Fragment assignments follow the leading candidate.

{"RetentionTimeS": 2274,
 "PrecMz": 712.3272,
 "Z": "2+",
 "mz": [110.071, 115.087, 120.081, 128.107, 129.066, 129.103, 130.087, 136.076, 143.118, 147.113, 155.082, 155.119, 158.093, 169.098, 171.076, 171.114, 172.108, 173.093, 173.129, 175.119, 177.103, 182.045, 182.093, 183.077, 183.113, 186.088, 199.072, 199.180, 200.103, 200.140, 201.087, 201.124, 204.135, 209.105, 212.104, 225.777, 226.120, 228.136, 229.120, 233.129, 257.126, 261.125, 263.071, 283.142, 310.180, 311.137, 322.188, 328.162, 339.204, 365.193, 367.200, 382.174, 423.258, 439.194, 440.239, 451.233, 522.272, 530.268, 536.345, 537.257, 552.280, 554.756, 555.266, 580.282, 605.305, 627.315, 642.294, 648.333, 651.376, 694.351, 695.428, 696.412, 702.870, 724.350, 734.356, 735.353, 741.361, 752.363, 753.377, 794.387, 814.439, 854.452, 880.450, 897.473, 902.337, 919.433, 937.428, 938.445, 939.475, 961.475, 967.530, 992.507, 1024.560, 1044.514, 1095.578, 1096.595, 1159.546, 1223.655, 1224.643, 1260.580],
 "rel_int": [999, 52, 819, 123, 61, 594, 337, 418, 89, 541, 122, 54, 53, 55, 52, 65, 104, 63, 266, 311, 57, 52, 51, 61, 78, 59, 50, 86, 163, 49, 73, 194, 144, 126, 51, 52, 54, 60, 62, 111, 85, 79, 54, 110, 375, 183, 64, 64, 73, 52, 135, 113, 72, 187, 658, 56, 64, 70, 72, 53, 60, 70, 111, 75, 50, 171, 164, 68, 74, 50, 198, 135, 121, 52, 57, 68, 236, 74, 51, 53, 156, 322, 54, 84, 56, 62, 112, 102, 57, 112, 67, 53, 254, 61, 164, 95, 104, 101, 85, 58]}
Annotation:
| m/z | ion |
|---|---|
| 147.113 | y1 |
| 310.180 | y2 |
| 423.258 | y3 |
| 536.345 | y4 |
| 651.376 | y5 |
| 814.439 | y6 |
| 961.475 | y7 |
| 554.756 | y8 2+ |
| 201.124 | b2 |
| 129.103 | y1-H2O |
| 130.087 | y1-NH3 |
| 897.473 | y7-CH4SO |
| 1044.514 | y8-CH4SO |
| 1159.546 | y9-CH4SO |
| 1260.580 | y10-CH4SO |
| 183.113 | b2-H2O |
| 173.129 | a2 |
| 136.076 | Y immonium |
Potential peptides:
* VTDM[Oxidation]M[Oxidation]YDLIYK (high)
Chemical formula: C63H98N12O21S2
Calculated mass: 1422.6411 Da
Share of listed intensity explained: 27%
Measured neutral mass: 1422.640 Da
Stretches of unproven order: V1-T2
Another precursor seems to contribute: EAIHATEQGFAVGM[Oxidation]HAALHINPYYGK (4+, m/z 711.10): b2 201.087, y2 204.135, y3 367.200, b4 451.233, b5 522.272, y4 530.268, y5 627.315, y6 741.361, b7 752.363

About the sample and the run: The protein sample was treated with trypsin for digestion. Fragment ions were generated by HCD.